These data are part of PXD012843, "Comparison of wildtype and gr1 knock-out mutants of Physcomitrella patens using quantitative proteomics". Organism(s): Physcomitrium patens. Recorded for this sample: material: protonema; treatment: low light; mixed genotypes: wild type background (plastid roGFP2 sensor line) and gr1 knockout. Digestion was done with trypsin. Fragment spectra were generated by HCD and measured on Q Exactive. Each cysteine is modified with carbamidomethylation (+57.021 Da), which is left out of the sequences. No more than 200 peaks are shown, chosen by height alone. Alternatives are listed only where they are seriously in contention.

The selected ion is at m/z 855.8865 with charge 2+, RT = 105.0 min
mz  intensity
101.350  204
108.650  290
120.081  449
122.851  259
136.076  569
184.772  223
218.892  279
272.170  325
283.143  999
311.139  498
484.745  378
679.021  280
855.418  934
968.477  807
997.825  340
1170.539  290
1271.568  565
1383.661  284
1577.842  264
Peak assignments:
272.170: y2+
968.477: y9+
484.745: y9++
1170.539: y11+
1271.568: y12+
311.139: b2+
283.143: a2+
120.081: immonium F
136.076: immonium Y
Call: YFETDSPQDVEGAPR 90%
Calculated monoisotopic mass: 1709.7533 Da
Mass error: +3.0 ppm
Share of listed intensity explained: 59%
Bond coverage: 5 of 14
Protein: coproporphyrinogen oxidase (LOC112273886, A0A2K1IQ90)
Residues: 233-247
Taxon: Physcomitrium patens
Observed mass: 1709.758 Da
Order not fixed by the main ion series: Y1-F2, D5-S6, P7-A13, P14-R15